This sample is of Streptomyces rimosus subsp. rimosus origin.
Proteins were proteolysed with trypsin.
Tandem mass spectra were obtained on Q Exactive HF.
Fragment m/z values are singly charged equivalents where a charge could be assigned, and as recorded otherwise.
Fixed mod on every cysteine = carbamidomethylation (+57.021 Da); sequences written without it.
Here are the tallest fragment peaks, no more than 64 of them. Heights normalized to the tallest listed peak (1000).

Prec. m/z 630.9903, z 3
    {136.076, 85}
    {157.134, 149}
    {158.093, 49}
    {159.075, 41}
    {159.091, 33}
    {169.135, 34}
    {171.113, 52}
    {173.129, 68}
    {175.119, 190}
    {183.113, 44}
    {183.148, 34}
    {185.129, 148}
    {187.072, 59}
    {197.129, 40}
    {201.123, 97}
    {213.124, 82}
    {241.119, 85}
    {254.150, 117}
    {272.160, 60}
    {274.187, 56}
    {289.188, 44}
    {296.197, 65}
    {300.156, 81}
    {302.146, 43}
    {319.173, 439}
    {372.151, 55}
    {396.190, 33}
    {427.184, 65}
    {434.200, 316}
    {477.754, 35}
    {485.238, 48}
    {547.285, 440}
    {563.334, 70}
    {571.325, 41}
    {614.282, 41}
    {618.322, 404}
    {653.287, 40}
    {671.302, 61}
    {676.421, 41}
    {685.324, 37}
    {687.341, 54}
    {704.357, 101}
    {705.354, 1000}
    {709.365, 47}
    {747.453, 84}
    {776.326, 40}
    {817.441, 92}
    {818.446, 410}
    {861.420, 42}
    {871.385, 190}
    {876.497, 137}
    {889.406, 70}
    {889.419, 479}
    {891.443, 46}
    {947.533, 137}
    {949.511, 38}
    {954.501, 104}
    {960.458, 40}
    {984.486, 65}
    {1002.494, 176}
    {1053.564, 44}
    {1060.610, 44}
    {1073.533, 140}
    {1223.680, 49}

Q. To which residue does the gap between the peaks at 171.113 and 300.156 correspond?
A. The observed gap, 129.043, agrees with the residue mass of glutamate (E), 129.043.

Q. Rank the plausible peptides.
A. IGEEGQGFAIALSALDSGR (confidence 99%)

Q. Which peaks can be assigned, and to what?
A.
157.134 → AI-CO internal
158.093 → y1-NH3+
159.075 → SA internal
171.113 → b2+
173.129 → LS-CO internal
175.119 → y1+
183.113 → LS-H2O internal
185.129 → AI internal
187.072 → GE internal
201.123 → LS internal
272.160 → a3+
300.156 → b3+
302.146 → y3-NH3+
319.173 → y3+
372.151 → EGQG internal
434.200 → y4+
547.285 → y5+
614.282 → b6+
618.322 → y6+
653.287 → b7-H2O+
671.302 → b7+
687.341 → y7-H2O+
705.354 → y7+
818.446 → y8+
889.406 → b9+
984.486 → b10-H2O+
1002.494 → b10+
1073.533 → b11+

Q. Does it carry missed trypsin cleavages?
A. No site was missed.

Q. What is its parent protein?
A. Acyl-CoA dehydrogenase (acdA1, A0ABY3YTN0), residues 232 to 250.